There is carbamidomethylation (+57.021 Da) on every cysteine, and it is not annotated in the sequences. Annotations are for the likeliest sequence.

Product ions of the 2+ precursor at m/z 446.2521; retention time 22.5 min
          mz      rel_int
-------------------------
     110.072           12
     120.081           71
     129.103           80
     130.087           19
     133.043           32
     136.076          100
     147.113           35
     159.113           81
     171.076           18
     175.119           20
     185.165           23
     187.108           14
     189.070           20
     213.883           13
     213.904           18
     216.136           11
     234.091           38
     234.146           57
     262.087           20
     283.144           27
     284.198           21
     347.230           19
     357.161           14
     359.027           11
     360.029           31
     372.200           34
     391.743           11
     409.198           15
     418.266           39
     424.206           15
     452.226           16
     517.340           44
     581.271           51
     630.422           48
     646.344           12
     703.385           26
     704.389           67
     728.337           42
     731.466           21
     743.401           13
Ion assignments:
- 129.103: y1-H2O
- 130.087: y1-NH3
- 133.043: a1
- 147.113: y1
- 216.136: y2-H2O
- 234.091: a2
- 234.146: y2
- 262.087: b2
- 284.198: LVA internal
- 347.230: y3
- 357.161: b3-H2O
- 418.266: y4
- 517.340: y5
- 630.422: y6
- 731.466: y7
First choice: CTLVALSK - 99%
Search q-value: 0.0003 | From protein: Aldehyde oxidase 6 (aox6, F1Q5R8) | Organism: Danio rerio | Neutral mass: 890.490 Da

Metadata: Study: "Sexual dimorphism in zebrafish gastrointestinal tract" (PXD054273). Sampled organism(s): Danio rerio. The sample: material: gastrointestinal tract. The proteins underwent trypsin digestion. How were the spectra acquired? On Q Exactive HF, using HCD.